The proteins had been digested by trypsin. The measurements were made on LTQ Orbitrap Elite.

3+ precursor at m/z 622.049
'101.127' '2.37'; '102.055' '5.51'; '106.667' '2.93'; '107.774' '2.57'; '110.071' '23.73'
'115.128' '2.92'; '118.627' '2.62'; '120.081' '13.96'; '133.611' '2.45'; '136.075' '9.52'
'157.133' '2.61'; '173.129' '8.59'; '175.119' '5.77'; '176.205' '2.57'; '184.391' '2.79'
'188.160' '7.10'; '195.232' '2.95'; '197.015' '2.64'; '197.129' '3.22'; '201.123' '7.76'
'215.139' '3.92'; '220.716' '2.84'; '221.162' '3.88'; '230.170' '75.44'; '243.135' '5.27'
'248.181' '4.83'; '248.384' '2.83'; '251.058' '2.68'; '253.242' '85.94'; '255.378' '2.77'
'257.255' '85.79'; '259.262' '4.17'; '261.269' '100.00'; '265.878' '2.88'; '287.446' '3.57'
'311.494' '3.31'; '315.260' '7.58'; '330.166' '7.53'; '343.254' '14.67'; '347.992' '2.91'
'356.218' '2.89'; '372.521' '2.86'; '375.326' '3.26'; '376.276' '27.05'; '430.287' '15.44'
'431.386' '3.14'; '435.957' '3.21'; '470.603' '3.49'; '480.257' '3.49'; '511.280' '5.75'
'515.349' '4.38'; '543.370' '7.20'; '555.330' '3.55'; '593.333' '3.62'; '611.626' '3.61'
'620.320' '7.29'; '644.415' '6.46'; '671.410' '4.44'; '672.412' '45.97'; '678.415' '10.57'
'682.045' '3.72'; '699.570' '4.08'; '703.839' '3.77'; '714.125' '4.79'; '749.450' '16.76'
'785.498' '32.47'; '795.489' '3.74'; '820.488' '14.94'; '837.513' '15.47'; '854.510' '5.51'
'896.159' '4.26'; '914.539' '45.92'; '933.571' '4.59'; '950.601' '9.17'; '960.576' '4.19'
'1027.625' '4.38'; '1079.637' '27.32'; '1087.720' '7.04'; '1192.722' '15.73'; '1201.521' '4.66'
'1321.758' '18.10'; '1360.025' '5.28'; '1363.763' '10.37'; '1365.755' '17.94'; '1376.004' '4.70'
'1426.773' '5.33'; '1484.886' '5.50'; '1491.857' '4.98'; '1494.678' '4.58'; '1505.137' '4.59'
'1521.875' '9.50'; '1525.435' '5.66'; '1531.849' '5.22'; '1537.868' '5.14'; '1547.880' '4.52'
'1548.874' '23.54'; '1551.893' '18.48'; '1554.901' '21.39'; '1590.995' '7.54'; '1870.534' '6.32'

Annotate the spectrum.
y1 +K(tmt) at 376.276, y5 at 837.513, y6 +I at 950.601, y7 +E at 1079.637, y8 +L at 1192.722, y9 +E at 1321.758, y11 +SL at 1521.875, b1 +(tmt)-L at 343.254, b2 +S at 430.287, b3 +L at 543.370, b4 +E at 672.412, b5 +L at 785.498, b6 +E at 914.539, b7 +I at 1027.625, y2-17 at 515.349, y3-17 at 678.415, y4-17 at 749.450, y5-17 at 820.488, y6-17 at 933.571, a1 at 315.260, a4 at 644.415, int SLE at 330.166, int LEL at 356.218, Imm-E at 102.055, Imm-Y at 136.075, whole tag at 230.170

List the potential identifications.
1. (tmt)-LSLELEIAAYRK(tmt) 99%

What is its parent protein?
Neurofilament medium polypeptide (Neurofilament 3) (MGAL_10B066059, A0A8B6BJC2), residues 440 to 451; it is shared, with other genes numbering 2.

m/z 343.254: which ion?
Peak at m/z 343.254, assigned b1: the first residue (L), charge 1+.